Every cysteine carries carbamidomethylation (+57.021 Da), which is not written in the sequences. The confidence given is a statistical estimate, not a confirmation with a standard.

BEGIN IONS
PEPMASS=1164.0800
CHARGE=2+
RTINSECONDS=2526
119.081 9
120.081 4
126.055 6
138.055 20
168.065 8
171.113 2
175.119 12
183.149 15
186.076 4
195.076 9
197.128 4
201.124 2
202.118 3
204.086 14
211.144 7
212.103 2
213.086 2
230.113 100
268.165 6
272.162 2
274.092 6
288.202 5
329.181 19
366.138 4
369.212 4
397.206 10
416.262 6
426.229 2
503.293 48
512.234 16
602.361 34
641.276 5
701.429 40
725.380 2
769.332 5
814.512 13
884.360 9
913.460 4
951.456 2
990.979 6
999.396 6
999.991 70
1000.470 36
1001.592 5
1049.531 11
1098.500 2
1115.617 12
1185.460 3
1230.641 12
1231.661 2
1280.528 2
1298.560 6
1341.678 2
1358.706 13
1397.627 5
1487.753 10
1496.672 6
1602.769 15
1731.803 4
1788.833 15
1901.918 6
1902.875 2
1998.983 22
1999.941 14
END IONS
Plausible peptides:
1. TQVPLGEDEQDDWIVVSQLR (prob. 99%)
Modifications: none | Molecular formula: C101H159N27O36 | Theoretical neutral mass: 2326.1441 Da | Share of listed intensity explained: 74% | Bond coverage: 17 of 19 | Protein's organism: Homo sapiens | Precursor neutral mass: 2326.145 Da
Annotated peaks: [(230.113, "b2"), (999.991, "y17^2"), (503.293, "y4"), (701.429, "y6"), (602.361, "y5"), (1998.983, "y17"), (329.181, "b3"), (512.234, "int PLGED"), (1602.769, "y13"), (1788.833, "y15"), (183.149, "int PL-28"), (1358.706, "y11"), (814.512, "y7"), (1230.641, "y10"), (1115.617, "y9"), (175.119, "y1"), (1049.531, "y18^2"), (397.206, "int PLGE"), (1487.753, "y12"), (211.144, "int PL"), (416.262, "y3"), (990.979, "y17-18^2"), (1901.918, "y16"), (268.165, "int PLG"), (288.202, "y2"), (641.276, "int PLGEDE"), (1731.803, "y14"), (197.128, "int VP"), (202.118, "a2"), (212.103, "b2-18"), (725.380, "b7"), (951.456, "y16^2"), (213.086, "b2-17"), (1341.678, "y11-17"), (426.229, "b4"), (171.113, "int LG")]

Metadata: The biological source of the sample is Homo sapiens. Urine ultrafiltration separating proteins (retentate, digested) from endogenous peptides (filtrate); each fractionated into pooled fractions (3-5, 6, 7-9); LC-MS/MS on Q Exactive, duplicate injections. Sample conditions: material: urine; clinical group: healthy; extract: protein fraction (ultrafiltration retentate, digested); fraction: fraction 3-5; method: LC-MS/MS, Q Exactive. Precursor fragmentation: HCD.